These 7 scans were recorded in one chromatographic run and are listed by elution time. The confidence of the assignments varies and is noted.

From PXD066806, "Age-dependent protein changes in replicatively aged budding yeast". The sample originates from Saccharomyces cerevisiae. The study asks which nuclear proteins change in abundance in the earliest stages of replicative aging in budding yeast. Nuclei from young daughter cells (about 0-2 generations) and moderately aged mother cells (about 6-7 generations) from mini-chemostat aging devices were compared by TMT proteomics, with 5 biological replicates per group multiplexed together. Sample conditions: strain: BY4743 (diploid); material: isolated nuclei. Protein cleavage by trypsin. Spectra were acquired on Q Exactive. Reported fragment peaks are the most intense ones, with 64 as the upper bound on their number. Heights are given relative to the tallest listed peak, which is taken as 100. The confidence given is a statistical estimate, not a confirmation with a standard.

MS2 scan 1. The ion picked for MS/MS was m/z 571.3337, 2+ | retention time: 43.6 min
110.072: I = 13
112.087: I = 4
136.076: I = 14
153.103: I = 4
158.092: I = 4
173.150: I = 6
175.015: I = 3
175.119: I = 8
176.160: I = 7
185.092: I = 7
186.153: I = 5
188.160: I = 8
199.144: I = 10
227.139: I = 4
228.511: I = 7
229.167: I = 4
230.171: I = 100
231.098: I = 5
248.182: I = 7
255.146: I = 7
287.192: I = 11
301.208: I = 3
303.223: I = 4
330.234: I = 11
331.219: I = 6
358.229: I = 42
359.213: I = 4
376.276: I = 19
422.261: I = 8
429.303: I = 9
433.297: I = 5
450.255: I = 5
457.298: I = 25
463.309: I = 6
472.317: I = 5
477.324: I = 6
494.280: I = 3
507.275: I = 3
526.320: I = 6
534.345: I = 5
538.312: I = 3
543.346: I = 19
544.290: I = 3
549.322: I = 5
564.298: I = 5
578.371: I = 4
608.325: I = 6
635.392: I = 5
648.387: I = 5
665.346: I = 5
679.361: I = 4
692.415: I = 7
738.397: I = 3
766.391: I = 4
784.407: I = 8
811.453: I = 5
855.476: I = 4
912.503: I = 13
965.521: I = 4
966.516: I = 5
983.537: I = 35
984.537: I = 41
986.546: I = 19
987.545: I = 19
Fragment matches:
imm Y	136.076
intact tag	230.171
b1	287.192
y1	376.276
a2	422.261
b2	450.255
y2	477.324
b3	507.275
b4	564.298
y3	578.371
y4	635.392
b5	665.346
y5	692.415
a6	738.397
b6	766.391
y6	855.476
Peptide: (+229.16)-GYGGTTK(+229.16)
P(correct): 99%
Competing matches: none
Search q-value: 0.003; Protein match: Probable circularly permuted 1,3-beta-glucanase YJL171C (TOH1, P46992); Order not shown by the fragments: none

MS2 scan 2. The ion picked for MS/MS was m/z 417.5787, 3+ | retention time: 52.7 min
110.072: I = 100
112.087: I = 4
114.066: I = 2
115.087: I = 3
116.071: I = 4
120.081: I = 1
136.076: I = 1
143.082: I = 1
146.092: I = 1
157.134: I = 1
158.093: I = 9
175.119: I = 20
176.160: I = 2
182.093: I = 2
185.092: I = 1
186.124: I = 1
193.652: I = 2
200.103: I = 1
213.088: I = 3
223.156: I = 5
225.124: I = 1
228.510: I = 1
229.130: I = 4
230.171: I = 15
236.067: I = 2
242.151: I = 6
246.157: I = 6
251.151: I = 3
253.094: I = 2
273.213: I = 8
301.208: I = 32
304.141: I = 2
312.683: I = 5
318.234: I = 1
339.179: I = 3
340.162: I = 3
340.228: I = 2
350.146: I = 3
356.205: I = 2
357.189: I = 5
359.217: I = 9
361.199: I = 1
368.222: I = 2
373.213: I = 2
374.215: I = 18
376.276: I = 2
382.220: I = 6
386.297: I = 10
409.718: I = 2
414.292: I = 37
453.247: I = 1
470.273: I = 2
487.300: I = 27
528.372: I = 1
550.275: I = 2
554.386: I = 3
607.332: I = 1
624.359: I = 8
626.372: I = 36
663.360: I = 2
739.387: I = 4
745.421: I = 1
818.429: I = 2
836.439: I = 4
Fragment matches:
imm H	110.072
imm R-NH3	112.087
y1-NH3	158.093
y1	175.119
PD-CO internal	185.092
QA internal	200.103
PD internal	213.088
HL-CO internal	223.156
y2-NH3	229.130
intact tag	230.171
LQ internal	242.151
y2	246.157
HL internal	251.151
DH internal	253.094
a1	273.213
b1	301.208
y5(2+)	312.683
PDH internal	350.146
y3-H2O	356.205
y3-NH3	357.189
b5-H2O(2+)	373.213
y3	374.215
b5(2+)	382.220
a2	386.297
y7-H2O(2+)	409.718
b2	414.292
y4-NH3	470.273
y4	487.300
y5-NH3	607.332
y5	624.359
b4	626.372
y6	739.387
b5-H2O	745.421
y7-H2O	818.429
y7	836.439
Peptide: (+229.16)-AIPDHLQAR at M+1
P(correct): 99%
Competing matches: none
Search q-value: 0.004; Protein match: Bifunctional purine biosynthetic protein ADE5,7 (ADE57, P07244); Order not shown by the fragments: none

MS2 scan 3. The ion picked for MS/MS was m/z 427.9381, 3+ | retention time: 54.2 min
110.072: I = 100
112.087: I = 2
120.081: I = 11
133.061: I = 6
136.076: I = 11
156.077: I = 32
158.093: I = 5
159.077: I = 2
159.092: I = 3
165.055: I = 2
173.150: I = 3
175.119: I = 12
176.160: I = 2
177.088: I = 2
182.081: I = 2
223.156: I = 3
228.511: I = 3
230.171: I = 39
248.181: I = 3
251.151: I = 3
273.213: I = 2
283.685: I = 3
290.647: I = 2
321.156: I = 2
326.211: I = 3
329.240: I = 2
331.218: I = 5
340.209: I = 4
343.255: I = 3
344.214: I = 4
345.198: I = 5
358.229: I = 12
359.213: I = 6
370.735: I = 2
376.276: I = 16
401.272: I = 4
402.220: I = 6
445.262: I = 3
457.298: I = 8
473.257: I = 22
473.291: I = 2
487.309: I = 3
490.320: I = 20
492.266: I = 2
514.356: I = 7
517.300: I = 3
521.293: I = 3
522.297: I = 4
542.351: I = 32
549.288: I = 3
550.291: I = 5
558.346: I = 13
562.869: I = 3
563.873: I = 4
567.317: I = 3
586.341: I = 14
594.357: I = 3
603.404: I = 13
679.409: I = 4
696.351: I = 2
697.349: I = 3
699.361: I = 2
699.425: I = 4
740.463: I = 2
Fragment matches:
imm H	110.072
IH-CO internal	223.156
intact tag	230.171
IH internal	251.151
b4(2+)	340.209
b1	358.229
y4(2+)	370.735
y1	376.276
a2	401.272
b6-NH3(2+)	445.262
y2-NH3	473.291
y2	490.320
a3	514.356
b3	542.351
y3	603.404
b4	679.409
y4	740.463
Peptide: (+229.16)-QAIHLNK(+229.16)
P(correct): 95%
Competing matches: none
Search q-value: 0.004; Protein match: Sideroflexin FSF1 (FSF1, Q12029); Order not shown by the fragments: A2-I3

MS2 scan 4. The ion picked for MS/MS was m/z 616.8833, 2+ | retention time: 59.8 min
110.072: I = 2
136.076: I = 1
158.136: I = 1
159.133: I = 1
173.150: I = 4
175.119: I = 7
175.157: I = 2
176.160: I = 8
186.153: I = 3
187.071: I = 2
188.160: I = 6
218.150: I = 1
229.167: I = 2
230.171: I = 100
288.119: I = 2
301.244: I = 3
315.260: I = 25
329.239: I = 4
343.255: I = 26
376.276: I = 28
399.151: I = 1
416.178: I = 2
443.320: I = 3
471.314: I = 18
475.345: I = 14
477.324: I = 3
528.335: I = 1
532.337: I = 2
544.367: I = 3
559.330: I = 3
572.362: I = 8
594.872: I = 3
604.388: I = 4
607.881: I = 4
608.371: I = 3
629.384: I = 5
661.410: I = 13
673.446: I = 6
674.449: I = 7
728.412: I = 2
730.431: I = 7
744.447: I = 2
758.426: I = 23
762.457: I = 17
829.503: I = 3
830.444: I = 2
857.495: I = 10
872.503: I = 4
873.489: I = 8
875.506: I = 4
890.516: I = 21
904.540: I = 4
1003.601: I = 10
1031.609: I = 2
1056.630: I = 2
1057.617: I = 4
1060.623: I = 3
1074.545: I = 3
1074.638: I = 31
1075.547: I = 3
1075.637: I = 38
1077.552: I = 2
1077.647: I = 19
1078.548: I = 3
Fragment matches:
GE internal	187.071
intact tag	230.171
TGE internal	288.119
a1	315.260
b1	343.255
y1	376.276
QTGE internal	416.178
a2	443.320
b2	471.314
y2	475.345
a3	544.367
b3	572.362
y3	604.388
prec-H2O(2+)	607.881
prec-NH3(2+)	608.371
b4	629.384
y4	661.410
a5	730.431
y5-H2O	744.447
b5	758.426
y5	762.457
a6	829.503
b6	857.495
y6-H2O	872.503
y6-NH3	873.489
y6	890.516
Peptide: (+229.16)-IQTGEVK(+229.16)
P(correct): 99%
Competing matches: none
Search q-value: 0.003; Protein match: ATP-dependent 6-phosphofructokinase subunit alpha (PFK1, P16861); Order not shown by the fragments: none

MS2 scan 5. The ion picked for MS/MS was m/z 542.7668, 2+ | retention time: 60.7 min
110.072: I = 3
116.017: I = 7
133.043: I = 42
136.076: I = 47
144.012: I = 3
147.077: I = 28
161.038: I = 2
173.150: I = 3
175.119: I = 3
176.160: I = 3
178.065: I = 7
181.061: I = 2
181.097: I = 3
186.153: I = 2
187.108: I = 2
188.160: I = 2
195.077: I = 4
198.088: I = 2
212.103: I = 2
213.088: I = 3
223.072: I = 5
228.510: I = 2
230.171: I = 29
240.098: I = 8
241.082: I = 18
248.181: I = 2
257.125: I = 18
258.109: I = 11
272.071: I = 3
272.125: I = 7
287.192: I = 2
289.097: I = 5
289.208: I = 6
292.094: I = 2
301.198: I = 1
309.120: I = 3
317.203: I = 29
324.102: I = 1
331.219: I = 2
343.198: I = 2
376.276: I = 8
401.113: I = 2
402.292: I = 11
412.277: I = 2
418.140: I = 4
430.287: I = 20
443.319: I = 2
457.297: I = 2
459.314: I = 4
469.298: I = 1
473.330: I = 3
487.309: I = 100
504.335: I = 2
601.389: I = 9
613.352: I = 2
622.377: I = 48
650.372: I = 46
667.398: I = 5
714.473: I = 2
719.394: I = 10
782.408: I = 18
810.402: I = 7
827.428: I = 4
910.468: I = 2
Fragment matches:
imm C(cam)	133.043
imm Y	136.076
y1	147.077
intact tag	230.171
y2-H2O	257.125
y2-NH3	258.109
C(+57.02)Q internal	289.097
a1	289.208
b1	317.203
YC(+57.02) internal	324.102
a2	402.292
b2-H2O	412.277
y3-NH3	418.140
b2	430.287
a3	459.314
b3-H2O	469.298
b3	487.309
a4	622.377
b4	650.372
a5	782.408
b5	810.402
Peptide: (+229.16)-SIGYC(+57.02)QQ
P(correct): 98%
Competing matches: none
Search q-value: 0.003; Order not shown by the fragments: none

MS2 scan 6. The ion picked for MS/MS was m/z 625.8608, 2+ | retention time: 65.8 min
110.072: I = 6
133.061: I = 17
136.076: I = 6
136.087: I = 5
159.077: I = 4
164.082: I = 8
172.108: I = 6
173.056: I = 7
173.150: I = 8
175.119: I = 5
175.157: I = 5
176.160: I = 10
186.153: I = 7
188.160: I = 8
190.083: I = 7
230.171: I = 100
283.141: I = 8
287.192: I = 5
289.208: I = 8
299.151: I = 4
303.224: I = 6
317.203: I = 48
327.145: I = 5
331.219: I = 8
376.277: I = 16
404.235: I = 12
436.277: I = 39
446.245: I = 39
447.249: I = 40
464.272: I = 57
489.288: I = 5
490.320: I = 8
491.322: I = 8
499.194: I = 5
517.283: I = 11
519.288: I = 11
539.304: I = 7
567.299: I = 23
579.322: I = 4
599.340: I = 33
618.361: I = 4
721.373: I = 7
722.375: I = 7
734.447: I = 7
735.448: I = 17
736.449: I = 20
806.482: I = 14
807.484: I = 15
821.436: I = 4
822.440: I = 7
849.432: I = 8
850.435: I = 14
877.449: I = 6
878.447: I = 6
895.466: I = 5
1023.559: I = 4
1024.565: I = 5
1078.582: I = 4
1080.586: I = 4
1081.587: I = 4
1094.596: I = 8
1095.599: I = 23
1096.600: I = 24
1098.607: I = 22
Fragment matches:
intact tag	230.171
a1	303.224
b1	331.219
y1	376.277
b2	446.245
a3	489.288
y2	490.320
b3	517.283
y4	734.447
Peptide: (+229.16)-TDAPFNK(+229.16)
P(correct): 45%
Competing matches: none

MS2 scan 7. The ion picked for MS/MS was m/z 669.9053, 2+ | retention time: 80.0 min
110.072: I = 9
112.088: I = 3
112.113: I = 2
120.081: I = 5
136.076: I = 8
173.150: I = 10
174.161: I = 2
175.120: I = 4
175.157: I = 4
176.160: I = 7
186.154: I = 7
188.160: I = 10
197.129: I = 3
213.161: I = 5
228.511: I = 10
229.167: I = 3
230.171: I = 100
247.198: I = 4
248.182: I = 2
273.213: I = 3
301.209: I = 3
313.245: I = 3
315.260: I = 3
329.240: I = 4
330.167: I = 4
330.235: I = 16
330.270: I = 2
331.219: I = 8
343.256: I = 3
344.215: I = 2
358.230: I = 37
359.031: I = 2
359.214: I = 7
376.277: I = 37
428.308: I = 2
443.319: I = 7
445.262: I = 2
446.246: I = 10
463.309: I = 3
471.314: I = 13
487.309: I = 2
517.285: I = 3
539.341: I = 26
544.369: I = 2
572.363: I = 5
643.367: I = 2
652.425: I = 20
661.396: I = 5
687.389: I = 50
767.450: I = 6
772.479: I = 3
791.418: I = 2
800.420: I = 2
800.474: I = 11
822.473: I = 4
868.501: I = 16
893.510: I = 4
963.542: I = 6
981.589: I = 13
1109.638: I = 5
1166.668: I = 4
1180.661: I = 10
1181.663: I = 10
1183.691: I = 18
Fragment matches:
imm Y	136.076
intact tag	230.171
ITD internal	330.167
a1	330.235
b1	358.230
y1	376.277
a2	443.319
b2	471.314
y2	539.341
a3	544.369
b3	572.363
y3	652.425
prec-NH3(2+)	661.396
b4	687.389
y4	767.450
a5	772.479
b5	800.474
y5	868.501
b6	963.542
y6	981.589
Peptide: (+229.16)-QITDIYK(+229.16)
P(correct): 99%
Competing matches: none
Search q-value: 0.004; Protein match: 5'-3' exoribonuclease 1 (XRN1, P22147); Order not shown by the fragments: none